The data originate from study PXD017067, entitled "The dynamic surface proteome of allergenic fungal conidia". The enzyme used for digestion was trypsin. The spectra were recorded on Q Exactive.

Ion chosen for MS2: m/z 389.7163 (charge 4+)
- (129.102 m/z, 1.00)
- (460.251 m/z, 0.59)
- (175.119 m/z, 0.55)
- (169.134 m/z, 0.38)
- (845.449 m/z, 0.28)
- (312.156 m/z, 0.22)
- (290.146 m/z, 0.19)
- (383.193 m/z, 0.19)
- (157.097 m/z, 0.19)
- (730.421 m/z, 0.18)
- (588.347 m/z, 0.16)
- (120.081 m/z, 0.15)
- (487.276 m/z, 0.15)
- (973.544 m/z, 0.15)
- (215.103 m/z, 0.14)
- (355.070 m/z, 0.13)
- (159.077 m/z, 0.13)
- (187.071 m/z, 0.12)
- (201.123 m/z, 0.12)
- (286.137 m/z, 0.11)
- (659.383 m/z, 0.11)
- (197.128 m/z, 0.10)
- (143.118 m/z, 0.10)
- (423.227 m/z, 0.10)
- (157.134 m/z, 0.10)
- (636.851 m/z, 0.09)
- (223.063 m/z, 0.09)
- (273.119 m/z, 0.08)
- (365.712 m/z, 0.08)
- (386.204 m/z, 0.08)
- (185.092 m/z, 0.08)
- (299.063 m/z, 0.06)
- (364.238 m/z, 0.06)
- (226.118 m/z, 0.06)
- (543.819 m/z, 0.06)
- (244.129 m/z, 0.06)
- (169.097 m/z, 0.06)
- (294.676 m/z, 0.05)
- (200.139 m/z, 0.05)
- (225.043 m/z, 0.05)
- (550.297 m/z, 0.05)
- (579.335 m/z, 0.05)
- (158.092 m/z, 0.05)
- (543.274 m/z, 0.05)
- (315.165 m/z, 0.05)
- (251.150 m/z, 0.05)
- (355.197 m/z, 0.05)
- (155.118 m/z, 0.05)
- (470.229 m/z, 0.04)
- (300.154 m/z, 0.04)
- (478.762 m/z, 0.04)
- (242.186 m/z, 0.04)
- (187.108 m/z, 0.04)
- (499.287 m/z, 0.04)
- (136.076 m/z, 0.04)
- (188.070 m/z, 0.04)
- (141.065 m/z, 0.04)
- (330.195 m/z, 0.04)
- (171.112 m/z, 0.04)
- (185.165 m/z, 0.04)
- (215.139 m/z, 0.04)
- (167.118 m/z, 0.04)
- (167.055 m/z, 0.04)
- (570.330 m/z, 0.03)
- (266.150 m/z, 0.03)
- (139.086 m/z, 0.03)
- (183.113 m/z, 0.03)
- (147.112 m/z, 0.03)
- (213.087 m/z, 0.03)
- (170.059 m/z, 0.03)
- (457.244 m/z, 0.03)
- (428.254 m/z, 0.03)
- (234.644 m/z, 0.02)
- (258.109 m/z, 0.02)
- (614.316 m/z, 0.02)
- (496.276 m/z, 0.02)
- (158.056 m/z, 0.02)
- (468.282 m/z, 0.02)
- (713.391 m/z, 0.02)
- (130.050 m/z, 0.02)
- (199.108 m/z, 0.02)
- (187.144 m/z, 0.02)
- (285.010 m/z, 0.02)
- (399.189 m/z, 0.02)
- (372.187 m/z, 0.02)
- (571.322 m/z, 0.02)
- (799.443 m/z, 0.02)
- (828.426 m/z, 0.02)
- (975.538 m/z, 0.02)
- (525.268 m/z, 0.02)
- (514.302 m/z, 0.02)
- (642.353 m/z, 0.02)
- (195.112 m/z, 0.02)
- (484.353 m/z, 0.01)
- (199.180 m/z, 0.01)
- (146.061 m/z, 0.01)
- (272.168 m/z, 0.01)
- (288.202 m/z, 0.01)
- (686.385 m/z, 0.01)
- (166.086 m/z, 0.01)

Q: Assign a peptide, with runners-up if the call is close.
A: SPVDAIKDAAKAVDR (99%)

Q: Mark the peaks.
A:
143.118,AV-CO internal
157.097,a2+
158.092,y1-NH3+
159.077,DA-CO internal
169.134,PV-CO internal
171.112,AV internal
175.119,y1+
185.092,b2+
187.071,DA internal
187.108,VD-CO internal
195.112,y3++
197.128,PV internal
200.139,AK internal
215.103,VD internal
242.186,IK internal
244.129,KD internal
258.109,DAA internal
266.150,b3-H2O+
273.119,y2-NH3+
290.146,y2+
294.676,y5++
300.154,DAI internal
312.156,PVD internal
315.165,KDA internal
330.195,y6++
365.712,y7++
372.187,y3-NH3+
383.193,PVDA internal
386.204,KDAA internal
399.189,b4+
423.227,y8++
428.254,DAIK internal
460.251,y4+
470.229,b5+
478.762,y9-NH3++
487.276,y9++
496.276,PVDAI internal
543.819,y10++
570.330,y5-H2O+
571.322,y5-NH3+
579.335,y11++
588.347,y5+
636.851,y12++
642.353,y6-NH3+
659.383,y6+
686.385,y13++
713.391,y7-NH3+
730.421,y7+
828.426,y8-NH3+
845.449,y8+
973.544,y9+

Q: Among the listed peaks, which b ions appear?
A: b2, b4 and b5.

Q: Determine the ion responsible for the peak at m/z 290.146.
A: You are looking at y2+ at m/z 290.146, which corresponds to the last 2 residues (DR), charge 1+.

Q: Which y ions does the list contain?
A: y1, y2, y3, y4, y5, y6, y7, y8, y9, y10, y11, y12 and y13.

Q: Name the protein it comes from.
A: Lea domain protein (AA0117_g513, A0A177DXP4, Alternaria alternata), residues 22 to 36.